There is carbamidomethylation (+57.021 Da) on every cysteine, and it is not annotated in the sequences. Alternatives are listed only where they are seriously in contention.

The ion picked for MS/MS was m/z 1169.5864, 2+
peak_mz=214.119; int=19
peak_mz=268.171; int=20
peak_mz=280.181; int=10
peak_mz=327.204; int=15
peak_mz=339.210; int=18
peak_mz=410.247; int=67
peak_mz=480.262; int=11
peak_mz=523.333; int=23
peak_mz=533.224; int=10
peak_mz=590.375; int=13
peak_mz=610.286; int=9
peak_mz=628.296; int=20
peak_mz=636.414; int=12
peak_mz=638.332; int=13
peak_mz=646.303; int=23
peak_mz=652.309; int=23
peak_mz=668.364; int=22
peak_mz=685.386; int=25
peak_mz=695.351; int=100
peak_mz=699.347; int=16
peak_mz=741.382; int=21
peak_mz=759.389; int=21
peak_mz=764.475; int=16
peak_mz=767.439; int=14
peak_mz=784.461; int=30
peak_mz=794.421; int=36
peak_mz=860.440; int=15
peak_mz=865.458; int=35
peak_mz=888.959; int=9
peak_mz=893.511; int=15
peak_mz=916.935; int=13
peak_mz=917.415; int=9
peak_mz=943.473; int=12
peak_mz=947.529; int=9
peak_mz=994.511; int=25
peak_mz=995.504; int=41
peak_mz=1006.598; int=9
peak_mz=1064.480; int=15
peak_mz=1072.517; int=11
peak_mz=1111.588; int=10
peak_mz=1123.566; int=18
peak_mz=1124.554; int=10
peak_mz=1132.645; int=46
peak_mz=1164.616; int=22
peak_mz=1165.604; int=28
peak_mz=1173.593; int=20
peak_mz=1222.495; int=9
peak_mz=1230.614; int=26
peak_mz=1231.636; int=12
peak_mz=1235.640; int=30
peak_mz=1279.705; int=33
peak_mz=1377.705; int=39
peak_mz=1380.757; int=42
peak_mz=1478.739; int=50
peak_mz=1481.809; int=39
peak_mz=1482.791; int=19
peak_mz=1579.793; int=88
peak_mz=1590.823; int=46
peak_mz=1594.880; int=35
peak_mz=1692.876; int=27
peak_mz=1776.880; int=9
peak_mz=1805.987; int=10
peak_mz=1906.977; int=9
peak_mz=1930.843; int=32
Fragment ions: y2 +SR(+6) (268.17); y3 +A (339.21); y4 +A (410.25); y5 +I (523.33); y6 +L (636.41); y7 +Q (764.48); y8 +E (893.51); y9 +L (1006.60); y10 +S(ph) (1173.59); y11 +G (1230.61); y12 +F (1377.71); y13 +T (1478.74); y14 +T (1579.79); y15 +L (1692.88); y17 +TL (1906.98); b5 (533.22); b6 +L (646.30); b7 +L (759.39); b8 +T (860.44); y11-H3PO4 (1132.65); y12-H3PO4 (1279.71); y13-H3PO4 (1380.76); y14-H3PO4 (1481.81); y15-H3PO4 (1594.88); b6-H2O (628.30); b7-H2O (741.38); b9-H2O (943.47)
Interpretation: TDSQTLLTTFGS(ph)LEQLIAASR(+6), probability 0.99
PTMs: phosphorylation on S12 and a heavy SILAC label on R21
Molecular formula: C91[13C]6H163N26O38P
Calculated mass: 2337.1561 Da
Intensity explained: 49%
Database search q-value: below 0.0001
Protein match: DNA excision repair protein ERCC-1 (ERCC1, P07992)
Measured neutral mass: 2337.158 Da

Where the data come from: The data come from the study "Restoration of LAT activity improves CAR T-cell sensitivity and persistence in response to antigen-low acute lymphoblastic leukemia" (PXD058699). Sample organism: Homo sapiens. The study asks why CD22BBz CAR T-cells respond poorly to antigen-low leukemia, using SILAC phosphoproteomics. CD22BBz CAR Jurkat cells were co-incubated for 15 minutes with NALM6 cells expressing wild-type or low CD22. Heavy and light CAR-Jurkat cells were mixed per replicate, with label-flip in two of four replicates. The digestion used trypsin. MS used: Q Exactive HF-X. Multiply charged fragments may be listed at their singly charged m/z, since the data were charge-deconvoluted.